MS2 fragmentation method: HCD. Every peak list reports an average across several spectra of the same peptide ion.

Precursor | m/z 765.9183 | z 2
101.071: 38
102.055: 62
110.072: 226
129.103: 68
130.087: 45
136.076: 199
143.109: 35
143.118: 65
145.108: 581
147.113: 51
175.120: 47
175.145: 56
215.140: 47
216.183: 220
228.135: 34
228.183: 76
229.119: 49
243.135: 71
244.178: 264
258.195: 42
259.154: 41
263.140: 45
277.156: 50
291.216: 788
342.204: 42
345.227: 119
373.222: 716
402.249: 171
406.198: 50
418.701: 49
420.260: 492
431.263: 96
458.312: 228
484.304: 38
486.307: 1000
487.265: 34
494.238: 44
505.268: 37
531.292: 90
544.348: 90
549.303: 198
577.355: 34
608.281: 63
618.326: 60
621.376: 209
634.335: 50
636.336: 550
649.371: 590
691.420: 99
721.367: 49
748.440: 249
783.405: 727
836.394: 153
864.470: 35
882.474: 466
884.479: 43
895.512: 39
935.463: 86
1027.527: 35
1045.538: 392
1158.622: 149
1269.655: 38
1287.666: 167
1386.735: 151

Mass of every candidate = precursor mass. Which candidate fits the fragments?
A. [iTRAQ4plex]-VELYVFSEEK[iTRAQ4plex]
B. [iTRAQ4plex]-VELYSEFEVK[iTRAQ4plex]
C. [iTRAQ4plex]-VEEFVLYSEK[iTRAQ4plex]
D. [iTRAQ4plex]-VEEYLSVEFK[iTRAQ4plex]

Answer: A ([iTRAQ4plex]-VELYVFSEEK[iTRAQ4plex]).

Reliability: almost certain
Fragment ions: 486.307 is b3, 291.216 is y1, 783.405 is y5, 373.222 is b2, 649.371 is b4, 145.108 is intact tag, 636.336 is y4, 420.260 is y2, 882.474 is y6, 1045.538 is y7, 244.178 is b1, 748.440 is b5, 458.312 is a3, 216.183 is a1, 621.376 is a4, 136.076 is Imm-Y, 549.303 is y3, 402.249 is y2-H2O, 1287.666 is y9, 1158.622 is y8, 345.227 is a2, 531.292 is y3-H2O, 243.135 is internal-EL, 102.055 is Imm-E, 618.326 is y4-H2O, 406.198 is internal-ELY, 277.156 is internal-LY, 215.140 is internal-EL-CO, 263.140 is internal-YV, 895.512 is b6, 1269.655 is y9-H2O, 505.268 is internal-ELYV, 864.470 is y6-H2O, 1027.527 is y7-H2O